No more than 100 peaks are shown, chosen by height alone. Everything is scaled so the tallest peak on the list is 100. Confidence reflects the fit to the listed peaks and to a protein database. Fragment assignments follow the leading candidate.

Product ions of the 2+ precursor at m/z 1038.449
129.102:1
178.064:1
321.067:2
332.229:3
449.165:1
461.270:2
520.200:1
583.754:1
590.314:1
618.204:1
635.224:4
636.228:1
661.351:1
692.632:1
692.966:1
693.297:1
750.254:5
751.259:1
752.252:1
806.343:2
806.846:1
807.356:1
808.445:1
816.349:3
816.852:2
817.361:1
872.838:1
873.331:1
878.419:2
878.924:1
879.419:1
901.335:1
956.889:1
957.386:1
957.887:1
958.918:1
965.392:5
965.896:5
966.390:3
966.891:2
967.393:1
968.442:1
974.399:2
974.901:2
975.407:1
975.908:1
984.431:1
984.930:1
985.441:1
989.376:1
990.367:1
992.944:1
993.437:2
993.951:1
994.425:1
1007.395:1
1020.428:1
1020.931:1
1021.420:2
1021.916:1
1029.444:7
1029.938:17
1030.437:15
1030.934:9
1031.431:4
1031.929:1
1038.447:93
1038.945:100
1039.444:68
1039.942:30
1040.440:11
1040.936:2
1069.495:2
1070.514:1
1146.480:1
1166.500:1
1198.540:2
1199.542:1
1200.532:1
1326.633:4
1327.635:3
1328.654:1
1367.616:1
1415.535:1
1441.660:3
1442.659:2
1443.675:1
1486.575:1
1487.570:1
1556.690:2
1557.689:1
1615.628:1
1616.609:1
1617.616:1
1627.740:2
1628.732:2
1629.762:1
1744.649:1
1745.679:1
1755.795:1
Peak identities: 332.229 y3; 461.270 y4; 590.314 y5; 661.351 y6; 968.442 y8; 1069.495 y9; 1198.540 y10; 1326.633 y11; 1441.660 y12; 1556.690 y13; 1627.740 y14; 1755.795 y15; 878.419 y15++; 321.067 b2; 449.165 b3; 520.200 b4; 635.224 b5; 750.254 b6; 1007.395 b8; 1415.535 b11; 1486.575 b12; 1615.628 b13; 1744.649 b14; 872.838 b14++; 901.335 b15++; 965.392 b16++; 129.102 y1-H2O; 618.204 b5-NH3; 989.376 b8-H2O; 956.889 b16-NH3++; 1029.444 precursor-H2O++; 1029.938 precursor-NH3++; 1038.447 precursor++; 636.228 b5 iso1; 751.259 b6 iso1; 878.924 y15++ iso1; 879.419 y15++ iso2; 957.386 b16-NH3++ iso1; 957.887 b16-NH3++ iso2; 965.896 b16++ iso1; 966.390 b16++ iso2; 966.891 b16++ iso3; 1030.437 precursor-NH3++ iso1; 1030.934 precursor-NH3++ iso2; 1031.431 precursor-NH3++ iso3; 1038.945 precursor++ iso1; 1039.444 precursor++ iso2; 1039.942 precursor++ iso3; 1199.542 y10 iso1; 1327.635 y11 iso1; 1442.659 y12 iso1; 1443.675 y12 iso2; 1487.570 b12 iso1; 1557.689 y13 iso1; 1628.732 y14 iso1
Top hit: C(+57.02)C(+57.02)KADDKETC(+57.02)FAEEGKK
Estimated confidence: very high, 99%
Other possibilities: n/a
Intensity explained: 89%
Protein's organism: Homo sapiens

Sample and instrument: In terms of species, the sample is from Homo sapiens. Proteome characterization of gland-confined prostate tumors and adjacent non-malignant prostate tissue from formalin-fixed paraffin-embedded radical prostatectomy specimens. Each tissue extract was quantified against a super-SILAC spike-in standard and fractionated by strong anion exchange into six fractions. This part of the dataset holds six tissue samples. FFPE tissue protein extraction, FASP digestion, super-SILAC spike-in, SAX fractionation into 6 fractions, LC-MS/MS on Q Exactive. Conditions of this sample: material: FFPE prostate tissue; extract: whole cell protein extract; method: super-SILAC spike-in, SAX fractionation, Q Exactive. The peptides come from proteins digested with trypsin. Dissociation method: HCD.